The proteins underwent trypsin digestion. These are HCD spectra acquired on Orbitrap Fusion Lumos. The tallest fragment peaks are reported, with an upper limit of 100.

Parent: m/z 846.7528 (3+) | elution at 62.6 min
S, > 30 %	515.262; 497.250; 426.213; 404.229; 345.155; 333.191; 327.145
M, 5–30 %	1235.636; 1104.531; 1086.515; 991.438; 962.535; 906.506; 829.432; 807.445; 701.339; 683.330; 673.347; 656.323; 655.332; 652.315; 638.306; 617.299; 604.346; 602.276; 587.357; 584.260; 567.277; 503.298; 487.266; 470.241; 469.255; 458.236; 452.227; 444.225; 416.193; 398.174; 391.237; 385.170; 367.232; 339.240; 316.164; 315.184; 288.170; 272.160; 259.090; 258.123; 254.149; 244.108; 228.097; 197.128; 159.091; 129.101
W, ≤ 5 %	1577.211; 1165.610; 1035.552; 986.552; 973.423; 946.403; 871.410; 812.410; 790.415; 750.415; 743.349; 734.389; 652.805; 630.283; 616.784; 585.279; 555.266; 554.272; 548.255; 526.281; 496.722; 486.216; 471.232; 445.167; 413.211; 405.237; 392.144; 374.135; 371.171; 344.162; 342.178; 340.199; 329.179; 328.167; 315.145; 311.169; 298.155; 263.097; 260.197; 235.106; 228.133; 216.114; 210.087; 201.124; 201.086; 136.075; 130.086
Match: [Acetyl]-GYVKDVDDGLQAAEEVGYPVMIK (confidence 60%)
Precursor neutral mass: 2537.237 Da
Ions assigned: y1-H2O at 129.101, y1-NH3 at 130.086, immonium Y at 136.075, a2 at 235.106, y2 at 260.197, b2 at 263.097, int PVM at 328.167, b3-H2O at 344.162, y3 at 391.237, y7^2+ at 404.229, y5 at 587.357, b11^2+ at 616.784, b12^2+ at 652.315, b14-H2O^2+ at 743.349, y6 at 750.415, y7-NH3 at 790.415, y7 at 807.445, y8 at 906.506, b9-H2O at 973.423, b9 at 991.438, y9 at 1035.552, b10-H2O at 1086.515, b10 at 1104.531, y11 at 1235.636